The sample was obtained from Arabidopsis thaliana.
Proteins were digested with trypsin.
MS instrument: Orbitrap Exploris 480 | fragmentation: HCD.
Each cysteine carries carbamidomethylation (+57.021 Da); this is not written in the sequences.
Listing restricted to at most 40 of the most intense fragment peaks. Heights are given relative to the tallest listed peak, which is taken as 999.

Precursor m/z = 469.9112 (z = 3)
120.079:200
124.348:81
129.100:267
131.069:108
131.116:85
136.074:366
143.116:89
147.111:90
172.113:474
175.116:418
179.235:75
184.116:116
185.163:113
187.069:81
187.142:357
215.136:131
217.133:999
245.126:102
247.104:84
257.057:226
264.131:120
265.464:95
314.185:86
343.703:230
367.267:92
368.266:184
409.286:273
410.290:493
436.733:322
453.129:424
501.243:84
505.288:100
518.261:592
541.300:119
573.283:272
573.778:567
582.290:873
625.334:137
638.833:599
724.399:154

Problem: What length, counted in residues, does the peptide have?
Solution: It has 11 residues.

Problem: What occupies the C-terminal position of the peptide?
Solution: R (arginine).

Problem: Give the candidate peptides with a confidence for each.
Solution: MLQYGEQNIRR
How sure: almost certain

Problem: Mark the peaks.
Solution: 175.116: y1, 343.703: y5^2, 436.733: y7^2, 518.261: y8^2, 582.290: y9^2, 638.833: y10^2, 245.126: b2, 314.185: y2-NH3, 573.283: y9-H2O^2, 573.778: y9-NH3^2, 217.133: a2, 187.069: int. GE, 136.074: immonium Y

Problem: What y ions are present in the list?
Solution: y1, y5, y7, y8, y9 and y10.

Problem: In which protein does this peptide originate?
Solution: 26S proteasome non-ATPase regulatory subunit 2 homolog A (RPN1A, Q9SIV2), residues 660 to 670.

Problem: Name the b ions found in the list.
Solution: b2.

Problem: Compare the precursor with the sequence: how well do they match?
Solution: m/z (calc) = 469.9102; error = +2.1 ppm.